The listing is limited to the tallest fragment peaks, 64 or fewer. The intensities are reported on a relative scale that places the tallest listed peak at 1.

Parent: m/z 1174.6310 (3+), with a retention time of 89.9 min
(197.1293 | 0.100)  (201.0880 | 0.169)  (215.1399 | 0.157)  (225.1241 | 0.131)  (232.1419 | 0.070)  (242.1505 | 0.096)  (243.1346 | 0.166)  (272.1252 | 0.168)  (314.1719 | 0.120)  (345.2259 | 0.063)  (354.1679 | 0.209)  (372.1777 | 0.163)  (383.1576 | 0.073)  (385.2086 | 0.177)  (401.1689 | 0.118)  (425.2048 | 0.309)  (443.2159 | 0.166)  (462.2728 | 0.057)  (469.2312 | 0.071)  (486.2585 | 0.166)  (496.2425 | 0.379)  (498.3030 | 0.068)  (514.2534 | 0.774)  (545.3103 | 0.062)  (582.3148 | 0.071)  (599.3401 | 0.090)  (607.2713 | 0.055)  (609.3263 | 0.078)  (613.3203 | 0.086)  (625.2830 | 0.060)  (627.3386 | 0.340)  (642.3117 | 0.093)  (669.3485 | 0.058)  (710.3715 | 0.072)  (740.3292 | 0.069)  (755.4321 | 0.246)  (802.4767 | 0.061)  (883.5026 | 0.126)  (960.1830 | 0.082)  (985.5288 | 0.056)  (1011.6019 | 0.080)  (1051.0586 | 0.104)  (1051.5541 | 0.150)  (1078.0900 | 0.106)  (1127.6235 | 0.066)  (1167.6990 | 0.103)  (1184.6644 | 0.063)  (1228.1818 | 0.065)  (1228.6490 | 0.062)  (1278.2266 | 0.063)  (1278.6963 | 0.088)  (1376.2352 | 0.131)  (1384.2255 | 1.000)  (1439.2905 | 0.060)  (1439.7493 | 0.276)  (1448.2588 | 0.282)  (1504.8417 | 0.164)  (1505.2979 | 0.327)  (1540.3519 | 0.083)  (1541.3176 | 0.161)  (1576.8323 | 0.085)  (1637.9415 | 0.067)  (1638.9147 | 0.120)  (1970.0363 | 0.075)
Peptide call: ELEAAIQPDTSLVSVMTVNNEIGVKQPIAEIGR (prob. 0.90)
Elemental formula: C152H257N41O52S
Mass error: +7.5 ppm
Intensity explained: 72%
Protein's organism: Homo sapiens
Residues whose order the peaks leave open: E1-L2, Q7-L12, S14-I22, G23-V24, P27-I28, A29-E30, G32-R33
What each peak is: internal EA = 201.09 | a(2) = 215.14 | b(2)-H2O = 225.12 | y(2) = 232.14 | internal IQ = 242.15 | b(2) = 243.13 | internal EAA = 272.13 | internal LEA = 314.17 | y(3) = 345.23 | b(3)-H2O = 354.17 | b(3) = 372.18 | internal LEAA = 385.21 | internal PDTS = 401.17 | b(4)-H2O = 425.20 | b(4) = 443.22 | a(5) = 486.26 | b(5)-H2O = 496.24 | b(5) = 514.25 | y(5) = 545.31 | a(6) = 599.34 | b(6)-H2O = 609.33 | internal PDTSLV = 613.32 | b(6) = 627.34 | y(7) = 755.43 | y(8) = 883.50 | y(9) = 1011.60 | y(20)^2+ = 1078.09 | y(21)^2+ = 1127.62 | y(11) = 1167.70 | b(26)^2+ = 1384.23 | y(27)-H2O^2+ = 1439.29 | y(27)-NH3^2+ = 1439.75 | y(27)^2+ = 1448.26 | y(28)^2+ = 1504.84 | y(29)^2+ = 1540.35

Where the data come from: Source species: Homo sapiens. The sample: extract: whole proteome; method: triplex SILAC (light/medium/heavy), basic reversed-phase fractionation, Q Exactive; silac mix: light DMSO, medium lenalidomide 1 uM, heavy lenalidomide 10 uM; fraction: 14. Digested with trypsin. Tandem mass spectra were obtained by HCD.